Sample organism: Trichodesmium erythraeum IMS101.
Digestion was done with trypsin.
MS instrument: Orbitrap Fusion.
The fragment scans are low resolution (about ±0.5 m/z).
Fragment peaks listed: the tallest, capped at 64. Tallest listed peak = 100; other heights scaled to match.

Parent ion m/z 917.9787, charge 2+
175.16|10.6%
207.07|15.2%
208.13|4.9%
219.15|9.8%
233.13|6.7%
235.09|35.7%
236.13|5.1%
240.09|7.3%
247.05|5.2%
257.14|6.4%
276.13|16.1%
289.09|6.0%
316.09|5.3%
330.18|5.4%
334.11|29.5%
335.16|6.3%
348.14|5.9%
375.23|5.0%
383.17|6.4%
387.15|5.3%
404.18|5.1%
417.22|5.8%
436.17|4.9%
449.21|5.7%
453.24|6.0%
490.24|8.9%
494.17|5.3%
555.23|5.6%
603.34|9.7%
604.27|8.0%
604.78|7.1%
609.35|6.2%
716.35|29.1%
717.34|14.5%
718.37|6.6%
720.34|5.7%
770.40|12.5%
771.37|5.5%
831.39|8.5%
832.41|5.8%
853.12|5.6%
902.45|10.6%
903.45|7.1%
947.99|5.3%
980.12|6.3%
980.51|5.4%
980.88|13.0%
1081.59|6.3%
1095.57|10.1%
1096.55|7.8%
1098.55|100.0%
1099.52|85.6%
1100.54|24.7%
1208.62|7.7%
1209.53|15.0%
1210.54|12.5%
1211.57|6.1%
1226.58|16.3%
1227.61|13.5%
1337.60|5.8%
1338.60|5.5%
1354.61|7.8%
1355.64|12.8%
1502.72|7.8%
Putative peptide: SFVFQQPVADLLWER
Chance of being right: 0.99
Runners-up: none
Modifications: none | Elemental formula: C87H127N21O23 | Precursor error: +0.8 ppm | Intensity explained: 64% | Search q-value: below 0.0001 | Source protein: Binding-protein-dependent transport systems inner membrane component (Tery_0434, Q119D1) | Location: 114-128 | Organism: Trichodesmium erythraeum
Peak identities: 175.16 = y1+ | 490.24 = y3+ | 603.34 = y4+ | 716.35 = y5+ | 831.39 = y6+ | 902.45 = y7+ | 1098.55 = y9+ | 1226.58 = y10+ | 1354.61 = y11+ | 235.09 = b2+ | 334.11 = b3+ | 609.35 = b5+ | 1081.59 = y9-NH3+ | 1208.62 = y10-H2O+ | 1209.53 = y10-NH3+ | 604.78 = y10-H2O++ | 1337.60 = y11-NH3+ | 316.09 = b3-H2O+ | 720.34 = b6-NH3+ | 207.07 = a2+ | 453.24 = a4+ | 717.34 = y5+ isotope | 832.41 = y6+ isotope | 903.45 = y7+ isotope | 1099.52 = y9+ isotope | 1210.54 = y10-NH3+ isotope | 1227.61 = y10+ isotope | 1338.60 = y11-NH3+ isotope